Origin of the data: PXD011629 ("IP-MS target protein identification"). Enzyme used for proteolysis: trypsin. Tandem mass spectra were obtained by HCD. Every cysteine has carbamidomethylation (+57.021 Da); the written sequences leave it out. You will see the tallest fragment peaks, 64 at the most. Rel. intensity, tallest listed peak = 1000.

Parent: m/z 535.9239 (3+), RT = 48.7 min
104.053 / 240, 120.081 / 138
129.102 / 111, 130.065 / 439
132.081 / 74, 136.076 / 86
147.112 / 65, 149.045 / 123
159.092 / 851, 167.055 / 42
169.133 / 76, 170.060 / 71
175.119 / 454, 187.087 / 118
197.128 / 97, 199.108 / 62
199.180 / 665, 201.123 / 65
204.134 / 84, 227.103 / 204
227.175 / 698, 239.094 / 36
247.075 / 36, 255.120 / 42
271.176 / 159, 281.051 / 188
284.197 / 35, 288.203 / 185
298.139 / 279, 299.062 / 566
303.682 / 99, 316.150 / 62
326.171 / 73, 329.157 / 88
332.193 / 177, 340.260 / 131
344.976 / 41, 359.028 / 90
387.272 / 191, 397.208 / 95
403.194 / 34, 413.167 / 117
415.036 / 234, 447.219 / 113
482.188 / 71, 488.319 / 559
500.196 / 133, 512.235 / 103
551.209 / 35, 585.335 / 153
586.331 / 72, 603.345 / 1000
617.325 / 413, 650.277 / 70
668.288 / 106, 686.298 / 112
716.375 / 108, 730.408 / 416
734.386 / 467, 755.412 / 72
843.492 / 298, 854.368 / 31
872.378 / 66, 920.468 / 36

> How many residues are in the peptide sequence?
14 residues long.

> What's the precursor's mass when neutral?
1604.750 Da, calculated as (m/z − 1.00728) × 3.

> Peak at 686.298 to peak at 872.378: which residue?
Subtraction gives 186.080, which matches the residue mass of tryptophan (W) (186.079).

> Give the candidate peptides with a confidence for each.
#1 VPEAN(+0.98)SSWMDTVIR (0.99)

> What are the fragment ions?
104.053 -> immonium M | 159.092 -> immonium W | 169.133 -> a2 | 175.119 -> y1 | 197.128 -> b2 | 199.108 -> PE-CO internal | 201.123 -> TV internal | 227.103 -> PE internal | 247.075 -> MD internal | 271.176 -> y2-NH3 | 288.203 -> y2 | 298.139 -> PEA internal | 316.150 -> DTV internal | 326.171 -> b3 | 387.272 -> y3 | 397.208 -> b4 | 413.167 -> PEAN(+0.98) internal | 488.319 -> y4 | 500.196 -> PEAN(+0.98)S internal | 512.235 -> b5 | 585.335 -> y5-H2O | 603.345 -> y5 | 668.288 -> b7-H2O | 686.298 -> b7 | 716.375 -> y6-H2O | 734.386 -> y6 | 854.368 -> b8-H2O | 872.378 -> b8 | 920.468 -> y7